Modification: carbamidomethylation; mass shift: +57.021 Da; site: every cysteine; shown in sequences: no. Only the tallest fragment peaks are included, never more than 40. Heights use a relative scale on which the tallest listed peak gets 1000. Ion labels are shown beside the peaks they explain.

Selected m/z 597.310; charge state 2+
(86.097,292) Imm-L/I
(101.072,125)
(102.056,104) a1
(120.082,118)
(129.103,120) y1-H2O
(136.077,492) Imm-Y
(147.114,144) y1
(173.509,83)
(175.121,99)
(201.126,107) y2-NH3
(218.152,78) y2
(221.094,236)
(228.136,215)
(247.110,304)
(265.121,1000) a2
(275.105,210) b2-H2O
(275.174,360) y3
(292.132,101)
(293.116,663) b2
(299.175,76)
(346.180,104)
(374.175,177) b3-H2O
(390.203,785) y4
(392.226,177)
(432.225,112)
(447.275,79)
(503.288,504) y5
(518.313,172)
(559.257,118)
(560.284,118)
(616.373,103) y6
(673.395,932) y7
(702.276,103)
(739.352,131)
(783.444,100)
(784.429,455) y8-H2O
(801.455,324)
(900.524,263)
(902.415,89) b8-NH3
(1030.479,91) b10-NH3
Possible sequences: {"EYVEGILN(+0.98)GAK": "99%"}
Theoretical neutral mass: 1192.5976 Da | Intensity explained: 68% | Bonds covered: 8 of 10 | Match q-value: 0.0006 | Source protein: Tryptophan synthase (TRP5, A6ZUW8) | Protein positions: 256-266 | Precursor neutral mass: 1192.605 Da | Order not shown by the fragments: E1-Y2, V3-E4

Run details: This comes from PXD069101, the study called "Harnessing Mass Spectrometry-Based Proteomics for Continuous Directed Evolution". Sample origin: Saccharomyces cerevisiae. Sample details: method: nano C18 LC, Orbitrap Fusion DDA, label-free. The digesting enzyme was trypsin. Fragmentation was done with HCD.